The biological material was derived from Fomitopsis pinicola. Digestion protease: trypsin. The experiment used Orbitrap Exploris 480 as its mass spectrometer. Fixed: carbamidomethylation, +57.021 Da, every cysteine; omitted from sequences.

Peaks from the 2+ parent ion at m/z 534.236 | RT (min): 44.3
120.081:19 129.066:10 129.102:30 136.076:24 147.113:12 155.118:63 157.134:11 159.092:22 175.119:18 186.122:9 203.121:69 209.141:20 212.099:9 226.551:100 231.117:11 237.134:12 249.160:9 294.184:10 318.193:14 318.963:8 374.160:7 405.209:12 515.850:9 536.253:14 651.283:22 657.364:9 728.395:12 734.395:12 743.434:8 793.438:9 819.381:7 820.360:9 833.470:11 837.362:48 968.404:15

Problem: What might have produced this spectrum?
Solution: VMWDMNSGK
Match probability: 99%
Competing matches: none found

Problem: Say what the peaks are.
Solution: y1-H2O (129.102), y1 (147.113), immonium W (159.092), a2 (203.121), b2 (231.117), y4 (405.209), y5 (536.253), y6 (651.283), y7 (837.362), y8 (968.404)

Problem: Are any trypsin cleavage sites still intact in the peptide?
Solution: No site was missed.

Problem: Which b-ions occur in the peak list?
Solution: b2.

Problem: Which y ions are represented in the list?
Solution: y1, y4, y5, y6, y7 and y8.

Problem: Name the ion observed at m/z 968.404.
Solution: At m/z 968.404 the ion is y8, which denotes the last 8 residues (MWDMNSGK), charge 1+.